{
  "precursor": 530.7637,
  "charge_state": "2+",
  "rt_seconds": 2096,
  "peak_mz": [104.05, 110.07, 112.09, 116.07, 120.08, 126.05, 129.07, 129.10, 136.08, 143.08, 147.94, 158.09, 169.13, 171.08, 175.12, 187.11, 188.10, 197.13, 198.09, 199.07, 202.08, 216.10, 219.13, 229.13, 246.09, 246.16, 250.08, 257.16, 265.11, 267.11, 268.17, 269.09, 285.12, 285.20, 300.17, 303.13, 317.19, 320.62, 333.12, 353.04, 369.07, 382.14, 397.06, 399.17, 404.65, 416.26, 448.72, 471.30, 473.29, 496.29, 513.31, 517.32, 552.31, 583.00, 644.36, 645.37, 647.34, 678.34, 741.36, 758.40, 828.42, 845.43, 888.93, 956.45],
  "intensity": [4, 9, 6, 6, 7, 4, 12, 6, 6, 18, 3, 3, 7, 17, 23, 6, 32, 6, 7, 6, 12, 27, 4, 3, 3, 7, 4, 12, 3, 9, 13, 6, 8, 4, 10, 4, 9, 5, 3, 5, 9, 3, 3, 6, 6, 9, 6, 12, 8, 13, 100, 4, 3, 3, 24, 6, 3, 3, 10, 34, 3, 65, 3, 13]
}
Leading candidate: NTSNMPVAAR
Confidence: 0.99
Modified residues: none
Calculated monoisotopic mass: 1059.5131 Da
Precursor mass error: -0.3 ppm
Matched intensity: 69%
From protein: V-type proton ATPase catalytic subunit A (ATP6V1A, P38606)
Residues: 314-323
Precursor neutral mass: 1059.513 Da
Order taken from the database: N1-T2
Fragment annotation: 104.05 [immonium M], 112.09 [immonium R-NH3], 143.08 [internal AA], 158.09 [y1-NH3+], 169.13 [internal PV-CO], 175.12 [y1+], 188.10 [a2+], 197.13 [internal PV], 198.09 [b2-H2O+], 199.07 [b2-NH3+], 202.08 [internal SN], 216.10 [b2+], 229.13 [y2-NH3+], 246.09 [internal NM], 246.16 [y2+], 257.16 [y5++], 268.17 [internal PVA], 285.12 [b3-H2O+], 300.17 [y3-NH3+], 303.13 [b3+], 317.19 [y3+], 333.12 [internal SNM], 399.17 [b4-H2O+], 416.26 [y4+], 496.29 [y5-NH3+], 513.31 [y5+], 644.36 [y6+], 758.40 [y7+], 845.43 [y8+]

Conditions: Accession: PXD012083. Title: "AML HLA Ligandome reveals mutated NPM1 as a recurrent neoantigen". Source species: Homo sapiens. Experimental condition: material: peripheral blood mononuclear cells; clinical group: acute myeloid leukemia; extract: HLA-bound peptides (immunoprecipitation). The workflow contained no protease digestion step. Fragmented by HCD.